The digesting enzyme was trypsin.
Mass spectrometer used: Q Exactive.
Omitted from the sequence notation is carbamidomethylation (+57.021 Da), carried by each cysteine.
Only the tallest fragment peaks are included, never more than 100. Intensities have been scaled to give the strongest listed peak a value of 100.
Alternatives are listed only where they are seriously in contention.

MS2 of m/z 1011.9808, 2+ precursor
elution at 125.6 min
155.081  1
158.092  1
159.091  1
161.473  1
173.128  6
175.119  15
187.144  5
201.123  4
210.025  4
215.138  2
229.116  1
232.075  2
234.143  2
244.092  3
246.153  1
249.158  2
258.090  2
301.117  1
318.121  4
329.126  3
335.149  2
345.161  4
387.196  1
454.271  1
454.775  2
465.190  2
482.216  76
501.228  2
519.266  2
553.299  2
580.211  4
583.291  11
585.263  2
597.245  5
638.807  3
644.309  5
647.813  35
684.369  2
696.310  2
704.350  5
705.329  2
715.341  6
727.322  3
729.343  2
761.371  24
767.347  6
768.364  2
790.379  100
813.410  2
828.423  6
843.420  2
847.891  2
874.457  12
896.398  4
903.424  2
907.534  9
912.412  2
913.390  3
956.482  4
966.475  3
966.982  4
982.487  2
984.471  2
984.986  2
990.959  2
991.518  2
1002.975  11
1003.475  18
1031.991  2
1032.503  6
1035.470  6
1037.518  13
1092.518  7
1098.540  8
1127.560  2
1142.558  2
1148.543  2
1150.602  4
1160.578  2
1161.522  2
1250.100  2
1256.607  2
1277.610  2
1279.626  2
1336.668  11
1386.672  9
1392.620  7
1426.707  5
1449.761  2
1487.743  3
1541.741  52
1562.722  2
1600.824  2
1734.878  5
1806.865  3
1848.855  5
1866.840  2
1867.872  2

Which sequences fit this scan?
SLQDGIDEIREAVDFCR [0.99]

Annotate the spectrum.
175.119  y1
335.149  y2
482.216  y3
597.245  y4
696.310  y5
767.347  y6
896.398  y7
583.291  y9^2
647.813  y10^2
705.329  y11^2
790.379  y13^2
847.891  y14^2
201.123  b2
501.228  b5
729.343  b7
1127.560  b10
1256.607  b11
1426.707  b13
1541.741  b14
158.092  y1-NH3
318.121  y2-NH3
465.190  y3-NH3
1035.470  y8-NH3
1148.543  y9-NH3
638.807  y10-H2O^2
1392.620  y11-NH3
1562.722  y13-NH3
173.128  a2
1002.975  prec-H2O^2
229.116  internal ID
244.092  internal QD
1003.475  prec-H2O^2 iso1

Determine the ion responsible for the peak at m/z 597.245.
Ion: y4. m/z: 597.245. Corresponds to the last 4 residues (DFCR), charge 1+.

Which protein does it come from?
Bifunctional protein PutA (putA, Q9I5F6), residues 657 to 673.